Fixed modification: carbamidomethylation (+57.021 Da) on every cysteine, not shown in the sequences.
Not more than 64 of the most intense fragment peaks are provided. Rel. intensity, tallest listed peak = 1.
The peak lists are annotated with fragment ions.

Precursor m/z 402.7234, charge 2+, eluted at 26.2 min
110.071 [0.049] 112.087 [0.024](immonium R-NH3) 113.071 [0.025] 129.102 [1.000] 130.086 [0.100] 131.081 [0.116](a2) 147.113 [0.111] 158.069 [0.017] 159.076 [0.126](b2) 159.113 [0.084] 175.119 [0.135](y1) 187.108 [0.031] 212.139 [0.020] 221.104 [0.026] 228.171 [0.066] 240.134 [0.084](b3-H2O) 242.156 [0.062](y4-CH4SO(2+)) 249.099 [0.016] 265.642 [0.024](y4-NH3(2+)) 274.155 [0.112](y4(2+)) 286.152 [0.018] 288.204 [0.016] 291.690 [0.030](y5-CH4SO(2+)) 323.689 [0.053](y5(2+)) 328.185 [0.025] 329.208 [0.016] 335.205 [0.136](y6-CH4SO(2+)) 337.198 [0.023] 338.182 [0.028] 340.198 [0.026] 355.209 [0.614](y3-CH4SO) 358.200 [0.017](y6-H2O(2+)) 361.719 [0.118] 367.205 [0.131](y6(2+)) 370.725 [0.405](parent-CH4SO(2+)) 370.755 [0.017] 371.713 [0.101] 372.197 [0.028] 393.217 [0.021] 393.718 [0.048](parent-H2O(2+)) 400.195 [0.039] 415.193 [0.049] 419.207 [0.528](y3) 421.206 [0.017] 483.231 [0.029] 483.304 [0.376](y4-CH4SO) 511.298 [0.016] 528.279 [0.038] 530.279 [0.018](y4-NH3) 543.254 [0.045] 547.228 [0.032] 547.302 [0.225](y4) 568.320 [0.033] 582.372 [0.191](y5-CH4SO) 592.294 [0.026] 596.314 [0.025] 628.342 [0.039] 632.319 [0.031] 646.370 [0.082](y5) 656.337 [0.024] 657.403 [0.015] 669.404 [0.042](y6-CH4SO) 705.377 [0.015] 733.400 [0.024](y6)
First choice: ASVKPM[Oxidation]R
Probability correct: 99%
Modified residues: oxidation on M6; Monoisotopic mass: 803.4324 Da; Matched intensity: 59%; Bond coverage: 5 of 6; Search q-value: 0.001; Observed mass: 803.432 Da; Stretches of unproven order: P5-M6

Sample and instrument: The peptides result from digestion with trypsin. Fragmentation was carried out by HCD, with Orbitrap Exploris 480 as the instrument.